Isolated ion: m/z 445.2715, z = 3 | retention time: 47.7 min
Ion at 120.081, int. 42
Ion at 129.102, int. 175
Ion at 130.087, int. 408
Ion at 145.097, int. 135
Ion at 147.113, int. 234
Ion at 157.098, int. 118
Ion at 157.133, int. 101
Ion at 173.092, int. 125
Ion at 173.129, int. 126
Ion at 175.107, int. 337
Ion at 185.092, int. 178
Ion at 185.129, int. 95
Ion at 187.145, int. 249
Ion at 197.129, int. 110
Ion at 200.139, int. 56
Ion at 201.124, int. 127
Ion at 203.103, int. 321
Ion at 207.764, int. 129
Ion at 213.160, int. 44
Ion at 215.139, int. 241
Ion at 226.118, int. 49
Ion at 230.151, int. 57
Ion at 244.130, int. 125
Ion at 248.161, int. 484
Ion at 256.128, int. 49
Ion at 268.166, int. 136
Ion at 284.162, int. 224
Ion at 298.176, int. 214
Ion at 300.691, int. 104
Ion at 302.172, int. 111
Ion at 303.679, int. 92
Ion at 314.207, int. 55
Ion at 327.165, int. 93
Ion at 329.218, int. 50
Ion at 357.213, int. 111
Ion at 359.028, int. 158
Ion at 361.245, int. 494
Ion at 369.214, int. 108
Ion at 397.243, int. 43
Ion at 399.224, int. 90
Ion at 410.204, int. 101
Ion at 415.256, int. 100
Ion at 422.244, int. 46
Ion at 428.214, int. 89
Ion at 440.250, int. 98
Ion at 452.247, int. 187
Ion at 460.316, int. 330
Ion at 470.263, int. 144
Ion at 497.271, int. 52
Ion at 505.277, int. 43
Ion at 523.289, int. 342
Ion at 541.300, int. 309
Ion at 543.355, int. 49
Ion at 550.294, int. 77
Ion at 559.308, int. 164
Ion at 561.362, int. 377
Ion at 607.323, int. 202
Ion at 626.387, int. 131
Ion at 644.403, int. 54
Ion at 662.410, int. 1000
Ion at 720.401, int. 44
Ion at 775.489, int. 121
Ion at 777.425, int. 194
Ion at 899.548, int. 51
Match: TTLTAAITTVLTK
Probability: 99%
Precursor error: +4.7 ppm
Share of listed intensity explained: 73%
Marked peaks:
147.113  y1
248.161  y2
361.245  y3
460.316  y4
561.362  y5
662.410  y6
775.489  y7
203.103  b2
559.308  b6
129.102  y1-H2O
130.087  y1-NH3
230.151  y2-H2O
543.355  y5-H2O
644.403  y6-H2O
415.256  y8-NH3²⁺
899.548  y9-H2O
185.092  b2-H2O
298.176  b3-H2O
399.224  b4-H2O
470.263  b5-H2O
541.300  b6-H2O
175.107  a2
145.097  int TA-CO
157.133  int AI-CO
173.092  int TA
173.129  int TV-CO
185.129  int AI
187.145  int TL-CO
197.129  int TL-H2O
201.124  int TV
213.160  int VL
215.139  int TL
226.118  int TAA-H2O
244.130  int TAA
284.162  int TTV-H2O
302.172  int TTV
314.207  int TVL
357.213  int LTAA

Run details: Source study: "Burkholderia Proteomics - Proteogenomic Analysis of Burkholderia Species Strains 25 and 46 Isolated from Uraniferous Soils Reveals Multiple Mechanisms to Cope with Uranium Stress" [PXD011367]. Taxon: Burkholderia sp. H5.7(2011). Sample details: strain: SRS-46; genome: SAMN08567954; material: cells; treatment: untreated (no uranium); dose: 0 µM uranium; time: 1 day; medium: 4 M medium with 0.04% yeast extract. Cleavage enzyme: trypsin. Acquired on Q Exactive.